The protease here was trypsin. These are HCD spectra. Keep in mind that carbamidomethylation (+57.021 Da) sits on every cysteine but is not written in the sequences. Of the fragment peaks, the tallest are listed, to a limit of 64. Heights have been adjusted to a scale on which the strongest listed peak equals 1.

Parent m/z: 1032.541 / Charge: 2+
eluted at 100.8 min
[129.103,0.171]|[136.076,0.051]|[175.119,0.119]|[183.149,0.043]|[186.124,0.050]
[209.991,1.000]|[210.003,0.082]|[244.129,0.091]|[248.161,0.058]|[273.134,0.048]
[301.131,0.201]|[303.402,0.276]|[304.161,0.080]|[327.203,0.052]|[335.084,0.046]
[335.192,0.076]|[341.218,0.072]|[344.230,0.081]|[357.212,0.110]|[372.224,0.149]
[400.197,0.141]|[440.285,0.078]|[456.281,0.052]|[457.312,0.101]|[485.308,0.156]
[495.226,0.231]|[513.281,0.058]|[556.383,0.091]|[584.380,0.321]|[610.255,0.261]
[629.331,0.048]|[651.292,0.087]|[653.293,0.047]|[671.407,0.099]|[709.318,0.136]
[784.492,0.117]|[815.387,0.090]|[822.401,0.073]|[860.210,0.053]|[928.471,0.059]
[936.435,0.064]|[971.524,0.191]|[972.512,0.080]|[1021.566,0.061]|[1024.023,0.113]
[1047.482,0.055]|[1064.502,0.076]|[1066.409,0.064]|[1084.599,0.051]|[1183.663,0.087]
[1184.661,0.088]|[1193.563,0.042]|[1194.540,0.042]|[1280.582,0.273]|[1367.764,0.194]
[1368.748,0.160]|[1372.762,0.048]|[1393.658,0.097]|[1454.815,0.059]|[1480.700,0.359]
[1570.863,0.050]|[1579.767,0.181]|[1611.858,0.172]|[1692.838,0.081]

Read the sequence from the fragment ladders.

Precursor m/z 1032.541, charge 2+, neutral mass 2063.067 Da.

y series read C-terminus first; origin at water plus a proton (19.018):
y2 248.161: +229.143 = a gap, perhaps K + T
y3 335.192: +87.031 = S
y4 495.226: +160.034 = C(+57.02)
y5 610.255: +115.029 = D
y6 709.318: +99.063 = V
y7 822.401: +113.083 = L/I
y8 936.435: +114.034 = N
y9 1064.502: +128.067 = Q
y10 1193.563: +129.061 = E
y11 1280.582: +87.019 = S
y12 1393.658: +113.076 = L/I
y13 1480.700: +87.042 = S
y14 1579.767: +99.067 = V
y15 1692.838: +113.071 = L/I
Last y -> MH+ (whole peptide): 371.24 = a gap of unknown composition

b series from the N-terminal end, starting value H+ (1.007):
b? 372.224: +371.217 = a gap of unknown composition
b? 485.308: +113.084 = L/I
b? 584.380: +99.072 = V
b? 671.407: +87.027 = S
b? 784.492: +113.085 = L/I
b? 1454.815: +670.323 = a gap of unknown composition

Putting the steps together: [371.217]LVSLSEQNLVDCS[229.143]. This is not a full sequence. L = Leu or Ile.

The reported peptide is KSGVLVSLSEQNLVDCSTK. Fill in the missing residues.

KSGV accounts for the 371.217 gap (calc. 371.217).
TK accounts for the 229.143 gap (calc. 229.143).
Peptide mass: 2063.057 Da (calculated).

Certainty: very strong
Peak annotations: 248.161 (y2); 335.192 (y3); 495.226 (y4); 610.255 (y5); 709.318 (y6); 822.401 (y7); 936.435 (y8); 1064.502 (y9); 1193.563 (y10); 1280.582 (y11); 1393.658 (y12); 1480.700 (y13); 1579.767 (y14); 1692.838 (y15); 372.224 (b4); 485.308 (b5); 584.380 (b6); 671.407 (b7); 784.492 (b8); 1454.815 (b14); 129.103 (y1-18); 1047.482 (y9-17); 344.230 (a4); 457.312 (a5); 556.383 (a6); 1024.023 (precursor-17^2+); 244.129 (internal SGV); 327.203 (internal NLV); 357.212 (internal SGVL)